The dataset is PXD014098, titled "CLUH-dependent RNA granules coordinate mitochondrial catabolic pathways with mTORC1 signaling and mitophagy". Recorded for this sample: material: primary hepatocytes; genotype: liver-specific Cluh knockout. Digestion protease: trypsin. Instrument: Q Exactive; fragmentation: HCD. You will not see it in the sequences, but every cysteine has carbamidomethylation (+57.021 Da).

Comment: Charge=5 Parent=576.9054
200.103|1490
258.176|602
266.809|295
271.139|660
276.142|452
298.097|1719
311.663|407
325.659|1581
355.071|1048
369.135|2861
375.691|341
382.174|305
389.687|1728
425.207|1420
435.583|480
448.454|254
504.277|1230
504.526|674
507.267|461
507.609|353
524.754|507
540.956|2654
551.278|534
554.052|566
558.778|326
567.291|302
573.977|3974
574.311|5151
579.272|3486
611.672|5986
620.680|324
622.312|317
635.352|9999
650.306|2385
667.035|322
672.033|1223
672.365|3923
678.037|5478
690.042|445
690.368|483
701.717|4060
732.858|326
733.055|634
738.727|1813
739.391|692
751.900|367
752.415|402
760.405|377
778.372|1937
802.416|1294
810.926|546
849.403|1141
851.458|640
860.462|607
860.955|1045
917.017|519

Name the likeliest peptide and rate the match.
CHAPLAQAQALVTSELERFQDRLAR (99%)

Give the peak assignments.
258.176 (y4^2); 760.405 (y12^2); 507.267 (y12^3); 810.926 (y13^2); 540.956 (y13^3); 860.462 (y14^2); 573.977 (y14^3); 611.672 (y15^3); 635.352 (y16^3); 678.037 (y17^3); 701.717 (y18^3); 298.097 (b2); 369.135 (b3); 579.272 (b5); 650.306 (b6); 325.659 (b6^2); 778.372 (b7); 389.687 (b7^2); 849.403 (b8); 425.207 (b8^2); 524.754 (b10^2); 802.416 (y13-NH3^2); 851.458 (y14-H2O^2); 622.312 (b12-NH3^2); 551.278 (a5); 200.103 (int(AQ)); 271.139 (int(AQA)); 574.311 (y14^3 13C)

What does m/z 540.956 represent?
m/z 540.956 is identified as y13^3, representing the last 13 residues (TSELERFQDRLAR), charge 3+.

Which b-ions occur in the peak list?
b2, b3, b5, b6, b7, b8 and b10.

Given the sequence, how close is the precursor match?
The theoretical value, m/z 576.9038, yields a relative error of +2.8 ppm.